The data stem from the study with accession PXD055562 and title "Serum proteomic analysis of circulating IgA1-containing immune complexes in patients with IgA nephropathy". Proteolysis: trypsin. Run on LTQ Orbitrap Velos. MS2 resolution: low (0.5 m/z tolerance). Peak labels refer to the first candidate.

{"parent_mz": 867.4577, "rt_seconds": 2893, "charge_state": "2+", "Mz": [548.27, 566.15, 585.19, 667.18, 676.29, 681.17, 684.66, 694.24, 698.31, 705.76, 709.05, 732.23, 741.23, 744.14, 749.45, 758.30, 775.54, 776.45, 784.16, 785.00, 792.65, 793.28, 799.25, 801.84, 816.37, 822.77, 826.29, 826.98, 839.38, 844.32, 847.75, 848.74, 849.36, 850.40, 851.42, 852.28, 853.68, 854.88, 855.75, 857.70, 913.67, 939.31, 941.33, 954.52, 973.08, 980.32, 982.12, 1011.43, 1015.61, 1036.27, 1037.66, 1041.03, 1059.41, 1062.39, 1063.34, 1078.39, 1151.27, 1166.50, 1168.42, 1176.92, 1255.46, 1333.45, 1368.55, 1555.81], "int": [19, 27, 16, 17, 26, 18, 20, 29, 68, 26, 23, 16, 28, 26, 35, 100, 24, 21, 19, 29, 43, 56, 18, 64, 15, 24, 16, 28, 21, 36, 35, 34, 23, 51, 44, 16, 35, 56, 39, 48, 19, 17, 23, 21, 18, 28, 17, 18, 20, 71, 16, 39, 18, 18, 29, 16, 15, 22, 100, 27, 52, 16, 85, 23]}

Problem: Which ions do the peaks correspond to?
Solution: 566.15: y5 | 793.28: y7 +NI | 1036.27: y9 +QD | 585.19: b5 | 698.31: b6 +I | 826.29: b7 +Q | 941.33: b8 +D | 1168.42: b10 +NI | 1255.46: b11 +S | 1368.55: b12 +L | 758.30: b13²⁺ +F | 801.84: b14²⁺ +S | 681.17: b6-NH3

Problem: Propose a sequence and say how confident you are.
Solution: {"NVKENIQDNISLFSL": "confident"}

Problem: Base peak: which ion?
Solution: The ion observed at m/z 1168.42 is b10. It represents the first 10 residues (NVKENIQDNI), charge 1+.

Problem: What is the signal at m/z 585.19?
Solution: m/z 585.19 = b5; the first 5 residues (NVKEN), charge 1+.